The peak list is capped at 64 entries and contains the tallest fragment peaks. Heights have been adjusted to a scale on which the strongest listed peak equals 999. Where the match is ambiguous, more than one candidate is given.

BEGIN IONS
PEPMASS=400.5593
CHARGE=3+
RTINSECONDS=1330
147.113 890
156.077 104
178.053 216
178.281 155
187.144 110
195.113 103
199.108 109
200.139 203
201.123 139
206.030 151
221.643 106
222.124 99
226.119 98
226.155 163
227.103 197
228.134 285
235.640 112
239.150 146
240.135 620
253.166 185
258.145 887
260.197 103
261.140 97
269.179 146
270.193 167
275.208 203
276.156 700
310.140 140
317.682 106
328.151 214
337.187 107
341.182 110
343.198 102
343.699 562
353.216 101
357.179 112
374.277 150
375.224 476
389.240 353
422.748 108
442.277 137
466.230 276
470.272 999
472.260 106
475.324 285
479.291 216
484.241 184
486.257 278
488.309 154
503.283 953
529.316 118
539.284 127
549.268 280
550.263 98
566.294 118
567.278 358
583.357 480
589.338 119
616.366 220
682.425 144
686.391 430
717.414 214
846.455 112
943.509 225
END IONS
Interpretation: QKPETLNLEK
Probability correct: 99%
Lower-ranked matches: -
PTMs: none
Elemental formula: C52H90N14O18
Theoretical neutral mass: 1198.6558 Da
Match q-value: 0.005
Protein match: Spindle and centriole-associated protein 1 (SPICE1, Q8N0Z3)
Species: Homo sapiens
Order not shown by the fragments: Q1-K2
Peak labels: y1 = 147.113 | int PE-CO = 199.108 | int LN-CO = 200.139 | int KP = 226.155 | int PE = 227.103 | int LN = 228.134 | b2-H2O = 239.150 | b2-NH3 = 240.135 | y2-H2O = 258.145 | y2 = 276.156 | int PET-H2O = 310.140 | int PET = 328.151 | b3-NH3 = 337.187 | int NLE = 357.179 | y3 = 389.240 | b4-NH3 = 466.230 | y8++ = 472.260 | y4-NH3 = 486.257 | y4 = 503.283 | b5-H2O = 566.294 | b5-NH3 = 567.278 | y5 = 616.366 | y6 = 717.414 | y7 = 846.455 | y8 = 943.509

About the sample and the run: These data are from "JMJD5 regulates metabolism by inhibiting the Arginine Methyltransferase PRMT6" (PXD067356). Species listed for the study: Homo sapiens and Mus musculus. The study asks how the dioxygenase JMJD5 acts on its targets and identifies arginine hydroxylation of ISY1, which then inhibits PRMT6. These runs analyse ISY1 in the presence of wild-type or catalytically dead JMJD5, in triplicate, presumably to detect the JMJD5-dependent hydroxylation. Recorded for this sample: genotype: JMJD5 catalytically dead mutant. Enzyme: trypsin. Fragmentation was carried out by HCD, with Orbitrap Fusion Lumos as the instrument.